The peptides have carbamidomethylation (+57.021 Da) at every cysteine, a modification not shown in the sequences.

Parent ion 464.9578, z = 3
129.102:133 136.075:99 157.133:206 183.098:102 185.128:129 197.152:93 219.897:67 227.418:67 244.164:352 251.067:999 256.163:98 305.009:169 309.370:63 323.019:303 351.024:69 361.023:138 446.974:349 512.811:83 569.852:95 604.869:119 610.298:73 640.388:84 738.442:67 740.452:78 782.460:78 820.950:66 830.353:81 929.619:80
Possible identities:
1) LAALGTKVGPAAVPK - 90%
Chemical formula: C64H113N17O17
Error: +1.1 ppm
Share of listed intensity explained: 29%
Source protein: Conserved transmembrane protein (MSMEI_4186, I7FPJ5)
Position in protein: 217-231
Organism: Mycolicibacterium smegmatis
Measured neutral mass: 1391.852 Da
Order not shown by the fragments: G5-K7, V8-V13, P14-K15
Ion assignments:
| m/z | ion |
|---|---|
| 129.102 | y1-H2O |
| 157.133 | a2 |
| 185.128 | b2 |
| 244.164 | y2 |
| 256.163 | b3 |
| 512.811 | y11++ |
| 604.869 | y13++ |
| 640.388 | y14++ |
| 738.442 | y8 |

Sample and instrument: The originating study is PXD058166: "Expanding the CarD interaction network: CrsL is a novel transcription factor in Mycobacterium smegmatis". Sample origin: Mycolicibacterium smegmatis. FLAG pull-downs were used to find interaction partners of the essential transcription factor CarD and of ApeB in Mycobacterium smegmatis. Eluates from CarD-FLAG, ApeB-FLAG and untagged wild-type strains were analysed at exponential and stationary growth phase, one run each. Enzyme used for proteolysis: trypsin. Instrument: Orbitrap Fusion Lumos; fragmentation: HCD.